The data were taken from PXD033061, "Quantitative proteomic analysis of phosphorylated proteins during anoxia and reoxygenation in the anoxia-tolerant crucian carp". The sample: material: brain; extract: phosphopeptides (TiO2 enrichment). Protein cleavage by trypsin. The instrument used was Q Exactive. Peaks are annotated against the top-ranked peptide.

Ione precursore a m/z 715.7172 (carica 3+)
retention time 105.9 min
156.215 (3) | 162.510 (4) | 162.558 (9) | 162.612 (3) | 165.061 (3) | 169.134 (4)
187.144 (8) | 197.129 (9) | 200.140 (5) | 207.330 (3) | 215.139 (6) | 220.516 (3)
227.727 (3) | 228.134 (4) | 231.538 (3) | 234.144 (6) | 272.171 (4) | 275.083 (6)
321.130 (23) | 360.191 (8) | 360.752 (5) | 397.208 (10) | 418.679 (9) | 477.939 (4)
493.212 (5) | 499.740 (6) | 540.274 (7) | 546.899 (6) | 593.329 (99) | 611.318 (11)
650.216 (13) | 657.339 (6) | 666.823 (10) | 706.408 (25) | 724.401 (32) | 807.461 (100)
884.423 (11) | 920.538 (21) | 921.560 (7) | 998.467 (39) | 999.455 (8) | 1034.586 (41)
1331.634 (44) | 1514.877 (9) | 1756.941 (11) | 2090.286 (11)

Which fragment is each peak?
a2 187.14; b2-H2O 197.13; int. NL-CO 200.14; b2 215.14; int. NL 228.13; y2 234.14; int. PVY 360.19; y3 397.21; b9^2 499.74; b5 540.27; y5 593.33; b6 611.32; y6 706.41; b7 724.40; y7 807.46; b8 884.42; y8 920.54; b9 998.47; y9 1034.59

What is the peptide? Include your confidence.
TLTHSAIC(cam)NLNITLPVYSK, probability 0.99

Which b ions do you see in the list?
b2, b5, b6, b7, b8 and b9.